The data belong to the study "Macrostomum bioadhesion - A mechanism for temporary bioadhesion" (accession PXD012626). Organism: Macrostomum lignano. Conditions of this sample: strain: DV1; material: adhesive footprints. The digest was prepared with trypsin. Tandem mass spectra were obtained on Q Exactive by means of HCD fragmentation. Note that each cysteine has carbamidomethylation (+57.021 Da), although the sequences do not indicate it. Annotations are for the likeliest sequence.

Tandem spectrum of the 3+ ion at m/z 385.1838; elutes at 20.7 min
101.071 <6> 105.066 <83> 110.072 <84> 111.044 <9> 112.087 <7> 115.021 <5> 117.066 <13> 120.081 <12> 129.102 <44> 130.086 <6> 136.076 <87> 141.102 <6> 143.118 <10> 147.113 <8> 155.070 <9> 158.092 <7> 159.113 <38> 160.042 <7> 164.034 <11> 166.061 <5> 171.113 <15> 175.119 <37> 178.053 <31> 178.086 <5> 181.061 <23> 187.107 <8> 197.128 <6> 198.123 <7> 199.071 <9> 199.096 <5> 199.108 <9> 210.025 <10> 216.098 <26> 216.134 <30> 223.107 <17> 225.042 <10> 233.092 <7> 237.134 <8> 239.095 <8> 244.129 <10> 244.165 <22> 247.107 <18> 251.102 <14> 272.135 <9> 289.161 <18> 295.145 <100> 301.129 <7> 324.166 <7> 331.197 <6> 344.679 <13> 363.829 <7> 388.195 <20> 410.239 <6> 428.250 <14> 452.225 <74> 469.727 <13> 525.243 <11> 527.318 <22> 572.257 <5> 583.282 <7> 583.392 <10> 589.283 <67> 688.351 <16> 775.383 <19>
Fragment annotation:
ion	m/z
Q immonium	101.07
H immonium	110.07
R-NH3 immonium	112.09
Y immonium	136.08
y1-NH3	158.09
internal-SV-CO	159.11
y1	175.12
internal-SV	187.11
b2-NH3	199.07
b2	216.10
internal-YS-CO	223.11
internal-YS-H2O	233.09
internal-VH	237.13
internal-YS	251.10
y2-NH3	272.14
y2	289.16
y4^2+	295.15
internal-HY	301.13
internal-SVH	324.17
y5^2+	344.68
y6^2+	388.20
y3	452.23
y7^2+	469.73
y8-NH3^2+	525.24
y4-NH3	572.26
y4	589.28
y5	688.35
y6	775.38
Possible identities: {"SQYSVHYNR": 0.99}
PTMs: none
Molecular formula: C50H72N16O16
Precursor error: -1.4 ppm
Explained intensity: 59%
Bonds covered: 7 of 8
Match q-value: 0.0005
Residues the ladder does not order: S1-Q2